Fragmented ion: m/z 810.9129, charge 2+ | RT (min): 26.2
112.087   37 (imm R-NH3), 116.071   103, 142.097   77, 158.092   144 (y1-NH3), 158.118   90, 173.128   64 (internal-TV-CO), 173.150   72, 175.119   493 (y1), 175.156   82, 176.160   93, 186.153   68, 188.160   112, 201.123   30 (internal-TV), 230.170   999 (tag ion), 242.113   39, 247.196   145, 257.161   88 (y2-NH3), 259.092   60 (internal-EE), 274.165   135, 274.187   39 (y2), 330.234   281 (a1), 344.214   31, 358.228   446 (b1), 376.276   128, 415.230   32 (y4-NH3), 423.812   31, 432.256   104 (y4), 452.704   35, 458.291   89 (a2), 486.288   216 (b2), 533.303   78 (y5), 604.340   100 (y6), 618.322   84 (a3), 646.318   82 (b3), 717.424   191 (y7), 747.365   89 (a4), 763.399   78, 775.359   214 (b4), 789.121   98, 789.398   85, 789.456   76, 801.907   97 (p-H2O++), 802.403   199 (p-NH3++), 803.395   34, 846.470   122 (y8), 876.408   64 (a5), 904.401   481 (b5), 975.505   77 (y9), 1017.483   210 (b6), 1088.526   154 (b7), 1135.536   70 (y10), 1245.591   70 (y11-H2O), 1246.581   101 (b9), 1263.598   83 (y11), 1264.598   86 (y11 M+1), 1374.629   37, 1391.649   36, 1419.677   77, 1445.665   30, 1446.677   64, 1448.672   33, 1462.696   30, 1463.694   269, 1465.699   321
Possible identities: {"[TMT6plex]-QQC[Carbamidomethyl]EELATGTVR": 0.99}
Chemical formula: C63[13C]4H114N19[15N]O24S; Error: -1.7 ppm; Cleavages seen: 11 of 11; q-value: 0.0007; Order not shown by the fragments: none

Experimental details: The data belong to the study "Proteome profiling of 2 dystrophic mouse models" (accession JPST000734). Origin (species): Mus musculus. The sample: strain: C57BL/6 background; material: tibialis anterior muscle; health: mixed: healthy and Duchenne muscular dystrophy models; multiplexed genotypes: wild type, mdx, mdx52 (3 mice each); fraction: IEF fraction 50. Protease used: trypsin. Acquired on Q Exactive with HCD.